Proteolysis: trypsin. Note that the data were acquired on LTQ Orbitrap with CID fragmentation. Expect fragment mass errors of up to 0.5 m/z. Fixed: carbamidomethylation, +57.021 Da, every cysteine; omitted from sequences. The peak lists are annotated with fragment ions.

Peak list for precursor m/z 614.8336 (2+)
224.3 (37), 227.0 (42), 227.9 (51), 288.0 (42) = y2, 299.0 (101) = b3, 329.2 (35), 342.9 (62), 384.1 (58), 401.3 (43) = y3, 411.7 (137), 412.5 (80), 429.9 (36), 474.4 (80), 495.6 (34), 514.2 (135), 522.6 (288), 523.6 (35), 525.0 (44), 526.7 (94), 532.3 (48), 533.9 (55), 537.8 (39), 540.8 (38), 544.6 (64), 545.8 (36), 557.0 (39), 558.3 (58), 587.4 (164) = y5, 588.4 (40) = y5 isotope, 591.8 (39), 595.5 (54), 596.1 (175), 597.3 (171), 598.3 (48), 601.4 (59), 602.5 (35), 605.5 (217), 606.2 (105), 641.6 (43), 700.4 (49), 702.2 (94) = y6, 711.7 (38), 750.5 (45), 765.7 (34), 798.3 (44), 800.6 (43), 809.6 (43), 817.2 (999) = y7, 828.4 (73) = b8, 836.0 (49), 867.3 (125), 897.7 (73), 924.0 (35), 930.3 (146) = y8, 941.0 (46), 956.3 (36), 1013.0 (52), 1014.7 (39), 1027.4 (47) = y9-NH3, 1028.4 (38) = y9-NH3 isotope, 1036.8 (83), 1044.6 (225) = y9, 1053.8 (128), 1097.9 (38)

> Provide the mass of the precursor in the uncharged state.
The expression (m/z − 1.00728) × 2 evaluates to 1227.653 Da.

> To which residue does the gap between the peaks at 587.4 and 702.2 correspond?
The separation is 114.8, consistent with aspartate (D) at residue mass 115.0.

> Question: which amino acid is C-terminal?
Arginine (R).

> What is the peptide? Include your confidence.
LANIDDGELIR [0.99]

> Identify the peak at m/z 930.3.
Peak at m/z 930.3, assigned y8: the last 8 residues (IDDGELIR), charge 1+.

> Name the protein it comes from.
Uncharacterized protein (C8U37_107109, A0A2T5ILQ3), residues 70 to 80.